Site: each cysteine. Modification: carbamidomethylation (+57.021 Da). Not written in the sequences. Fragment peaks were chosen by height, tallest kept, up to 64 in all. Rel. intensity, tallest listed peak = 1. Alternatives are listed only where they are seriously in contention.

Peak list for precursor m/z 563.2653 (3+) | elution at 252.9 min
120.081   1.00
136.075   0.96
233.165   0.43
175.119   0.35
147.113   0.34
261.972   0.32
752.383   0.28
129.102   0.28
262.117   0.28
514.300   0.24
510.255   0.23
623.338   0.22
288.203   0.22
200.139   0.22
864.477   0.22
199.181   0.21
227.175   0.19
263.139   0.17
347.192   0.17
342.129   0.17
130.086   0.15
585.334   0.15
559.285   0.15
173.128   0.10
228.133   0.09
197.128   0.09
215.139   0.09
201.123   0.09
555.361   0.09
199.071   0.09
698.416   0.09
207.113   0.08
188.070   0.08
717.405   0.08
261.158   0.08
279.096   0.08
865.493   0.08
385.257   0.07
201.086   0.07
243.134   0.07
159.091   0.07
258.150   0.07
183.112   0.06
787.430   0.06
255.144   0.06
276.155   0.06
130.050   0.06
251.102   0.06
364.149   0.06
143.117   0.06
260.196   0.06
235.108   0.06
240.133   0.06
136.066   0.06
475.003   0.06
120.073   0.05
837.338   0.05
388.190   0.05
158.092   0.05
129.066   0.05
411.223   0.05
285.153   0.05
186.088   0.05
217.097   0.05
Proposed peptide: FNFPEDSVEIYAEK
Confidence in the match: 0.99
Runners-up: n/a
Mods: none; Formula: C78H110N16O26; Monoisotopic mass: 1686.7777 Da; Error: -2.2 ppm; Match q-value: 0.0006; Neutral mass: 1686.774 Da; Order taken from the database: F1-N2, F3-S7
Annotated peaks:
  120.08 immonium F
  136.08 immonium Y
  147.11 y1
  752.38 y6
  129.10 y1-H2O
  262.12 b2
  510.26 y4
  623.34 y5
  347.19 y3
  342.13 int PED
  130.09 y1-NH3
  276.16 y2
  364.15 int YAE
  837.34 b7

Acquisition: Species sampled: Trichoplax sp. H2. Recorded for this sample: material: whole animals. Digestion protease: trypsin. The mass spectrometer used was Q Exactive, with HCD as the fragmentation method.